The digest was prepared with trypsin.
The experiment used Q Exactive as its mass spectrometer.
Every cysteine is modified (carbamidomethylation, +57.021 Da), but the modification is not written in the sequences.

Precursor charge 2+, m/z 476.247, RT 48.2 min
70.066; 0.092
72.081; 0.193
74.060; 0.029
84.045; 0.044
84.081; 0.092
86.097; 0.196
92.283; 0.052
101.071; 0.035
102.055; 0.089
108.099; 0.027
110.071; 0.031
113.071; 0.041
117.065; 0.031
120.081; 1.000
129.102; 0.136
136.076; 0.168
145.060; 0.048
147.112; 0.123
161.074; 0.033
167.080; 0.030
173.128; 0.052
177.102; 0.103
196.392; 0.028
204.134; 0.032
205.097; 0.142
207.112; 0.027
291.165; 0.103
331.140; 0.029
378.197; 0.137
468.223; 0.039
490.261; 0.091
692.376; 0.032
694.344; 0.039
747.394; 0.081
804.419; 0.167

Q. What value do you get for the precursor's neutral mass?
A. 950.479 Da, which is the difference m/z − 1.00728 multiplied by 2.

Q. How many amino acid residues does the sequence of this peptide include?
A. 10 amino acid residues.

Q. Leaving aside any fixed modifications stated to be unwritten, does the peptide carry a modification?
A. Nope.

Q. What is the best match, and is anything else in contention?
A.
1) FGGNVVSSGK 99%

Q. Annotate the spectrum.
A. 147.112 is y1 | 204.134 is y2 | 291.165 is y3 | 378.197 is y4 | 747.394 is y8 | 804.419 is y9 | 205.097 is b2 | 129.102 is y1-H2O | 177.102 is a2 | 117.065 is internal SG-CO | 145.060 is internal SG | 72.081 is V immonium | 84.081 is K-NH3 immonium | 120.081 is F immonium

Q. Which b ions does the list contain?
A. b2.